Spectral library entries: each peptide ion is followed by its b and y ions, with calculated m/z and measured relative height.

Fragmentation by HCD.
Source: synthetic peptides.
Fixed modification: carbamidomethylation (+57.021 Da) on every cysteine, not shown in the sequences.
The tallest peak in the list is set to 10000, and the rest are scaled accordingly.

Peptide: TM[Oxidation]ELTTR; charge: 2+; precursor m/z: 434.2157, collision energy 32
175.119/3501 = y_1
249.090/1700 = b_2
276.167/500 = y_2
377.214/2800 = y_3
378.133/700 = b_3
383.692/400 = y_6²⁺
490.298/3799 = y_4
491.217/400 = b_4
619.341/10000 = y_5
766.376/700 = y_6

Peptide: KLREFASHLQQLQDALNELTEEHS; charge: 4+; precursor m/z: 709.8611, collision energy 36
106.050/1200 = y_1
242.186/500 = b_2
243.109/6899 = y_2
301.624/300 = y_5²⁺
372.151/2400 = y_3
373.221/300 = b_6²⁺
446.914/2900 = b_11³⁺
484.609/800 = b_12³⁺
485.267/1500 = b_8²⁺
501.194/2400 = y_4
527.295/1400 = b_13³⁺
541.809/1600 = b_9²⁺
565.637/3701 = b_14³⁺
589.316/600 = b_15³⁺
602.242/8301 = y_5
605.838/3899 = b_10²⁺
665.025/300 = b_17³⁺
669.867/8198 = b_11²⁺
708.039/1400 = b_18³⁺
715.326/4299 = y_6
726.410/6401 = b_12²⁺
745.436/1100 = b_6
790.439/2400 = b_13²⁺
822.431/400 = b_21³⁺
844.368/2000 = y_7
847.952/10000 = b_14²⁺
883.471/9800 = b_15²⁺
940.013/2300 = b_16²⁺
958.411/2700 = y_8
969.526/400 = b_8
997.034/700 = b_17²⁺
1061.556/800 = b_18²⁺
1082.611/700 = b_9
1210.669/600 = b_10

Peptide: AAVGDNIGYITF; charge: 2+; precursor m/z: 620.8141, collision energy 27
143.081/700 = b_2
166.086/8301 = y_1
242.150/1000 = b_3
267.134/10000 = y_2
380.218/500 = y_3
528.241/600 = b_6
641.325/1700 = b_7
698.347/900 = b_8
861.410/2900 = b_9
974.494/1600 = b_10
1075.542/700 = b_11

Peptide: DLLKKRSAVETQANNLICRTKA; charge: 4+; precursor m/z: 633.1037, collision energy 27
556.972/5000 = b_15³⁺
594.667/2500 = b_16³⁺
632.362/5000 = b_17³⁺
635.329/7500 = y_5
685.394/5000 = b_12²⁺
720.912/5000 = b_13²⁺
730.071/5000 = y_19³⁺
748.413/10000 = y_6
767.766/5000 = y_20³⁺
777.934/5000 = b_14²⁺
834.955/10000 = b_15²⁺
891.497/2500 = b_16²⁺

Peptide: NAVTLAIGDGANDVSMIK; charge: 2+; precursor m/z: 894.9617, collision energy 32
147.113/800 = y_1
186.087/3101 = b_2
260.197/800 = y_2
285.156/4099 = b_3
386.203/1899 = b_4
391.237/600 = y_3
478.269/2800 = y_4
499.287/900 = b_5
570.325/2800 = b_6
577.338/1700 = y_5
610.303/200 = y_12²⁺
683.409/400 = b_7
692.365/600 = y_6
806.408/1000 = y_7
877.445/400 = y_8
934.466/3799 = y_9
1049.493/1700 = y_10
1106.515/10000 = y_11
1219.599/5000 = y_12
1290.636/4800 = y_13
1403.720/1500 = y_14
1504.768/2800 = y_15
1603.836/200 = y_16